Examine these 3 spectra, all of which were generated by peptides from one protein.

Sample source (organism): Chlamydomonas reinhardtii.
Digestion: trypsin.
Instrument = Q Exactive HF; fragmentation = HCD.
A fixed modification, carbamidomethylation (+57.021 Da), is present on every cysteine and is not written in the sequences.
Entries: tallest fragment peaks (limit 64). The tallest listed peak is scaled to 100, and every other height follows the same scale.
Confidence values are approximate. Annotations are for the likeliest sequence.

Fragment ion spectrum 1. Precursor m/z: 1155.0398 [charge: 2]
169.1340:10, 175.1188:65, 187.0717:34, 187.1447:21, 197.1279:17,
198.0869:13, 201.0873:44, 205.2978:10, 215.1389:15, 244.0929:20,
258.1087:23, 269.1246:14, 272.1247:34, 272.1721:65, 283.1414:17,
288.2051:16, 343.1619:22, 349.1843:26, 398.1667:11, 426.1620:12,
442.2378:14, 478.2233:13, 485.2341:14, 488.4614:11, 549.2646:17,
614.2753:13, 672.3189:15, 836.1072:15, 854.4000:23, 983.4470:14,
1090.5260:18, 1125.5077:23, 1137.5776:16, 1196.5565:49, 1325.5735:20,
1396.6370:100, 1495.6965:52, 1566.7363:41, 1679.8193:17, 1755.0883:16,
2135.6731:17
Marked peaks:
- y1, 175.12
- internal DA, 187.07
- internal AE, 201.09
- b3, 244.09
- internal EAG, 258.11
- internal AEA, 272.12
- internal AEAA, 343.16
- y3, 349.18
- b5-H2O, 426.16
- y4, 478.22
- y5, 549.26
- y8, 854.40
- y9, 983.45
- y11, 1125.51
- y12, 1196.56
- y13, 1325.57
- y14, 1396.64
- y15, 1495.70
- y16, 1566.74
- y17, 1679.82
ID: GDAEAGELAVAEAAAEAAYAESSR, 0.99

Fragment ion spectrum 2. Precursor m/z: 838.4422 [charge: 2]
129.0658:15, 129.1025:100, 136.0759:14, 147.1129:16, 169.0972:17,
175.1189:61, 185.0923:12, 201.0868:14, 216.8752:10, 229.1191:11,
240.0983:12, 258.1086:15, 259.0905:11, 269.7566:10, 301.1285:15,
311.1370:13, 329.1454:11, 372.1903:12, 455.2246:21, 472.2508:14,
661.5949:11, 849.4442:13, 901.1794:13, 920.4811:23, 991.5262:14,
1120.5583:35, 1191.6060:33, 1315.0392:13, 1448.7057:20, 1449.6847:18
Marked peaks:
- imm(Y), 136.08
- internal PA, 169.10
- y1, 175.12
- internal AE, 201.09
- internal VE, 229.12
- internal EQ-H2O, 240.10
- internal EQ, 258.11
- internal EQA-H2O, 311.14
- internal EQA, 329.15
- y4-NH3, 455.22
- y4, 472.25
- y7, 849.44
- y8, 920.48
- y9, 991.53
- y10, 1120.56
- y11, 1191.61
- y13, 1448.71
ID: KVEQAEAATLYPAER, 0.99

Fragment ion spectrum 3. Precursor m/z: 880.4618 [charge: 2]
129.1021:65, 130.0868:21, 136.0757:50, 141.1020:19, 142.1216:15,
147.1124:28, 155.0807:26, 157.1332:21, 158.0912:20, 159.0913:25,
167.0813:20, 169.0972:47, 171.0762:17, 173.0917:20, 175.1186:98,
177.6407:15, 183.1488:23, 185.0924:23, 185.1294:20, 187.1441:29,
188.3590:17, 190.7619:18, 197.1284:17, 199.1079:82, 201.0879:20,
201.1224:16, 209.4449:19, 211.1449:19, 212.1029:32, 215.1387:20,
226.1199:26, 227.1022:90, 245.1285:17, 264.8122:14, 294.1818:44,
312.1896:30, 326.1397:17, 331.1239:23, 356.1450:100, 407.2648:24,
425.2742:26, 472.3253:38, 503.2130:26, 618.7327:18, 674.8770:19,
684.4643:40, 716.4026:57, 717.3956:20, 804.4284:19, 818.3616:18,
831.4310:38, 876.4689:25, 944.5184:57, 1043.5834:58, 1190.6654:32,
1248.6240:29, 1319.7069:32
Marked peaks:
- y1-NH3, 158.09
- y1, 175.12
- a2, 187.14
- b2-H2O, 197.13
- b2, 215.14
- b3-H2O, 294.18
- b3, 312.19
- internal PEE, 356.15
- internal PEEF, 503.21
- y6, 716.40
- y7, 831.43
- y8, 944.52
- y9, 1043.58
- y10, 1190.67
- y11, 1319.71
ID: LTPEEFVIDTALQQR, 0.99

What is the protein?
Cilia- and flagella-associated protein 43 (CHLRE_08g374700v5, A0A2K3DHL8).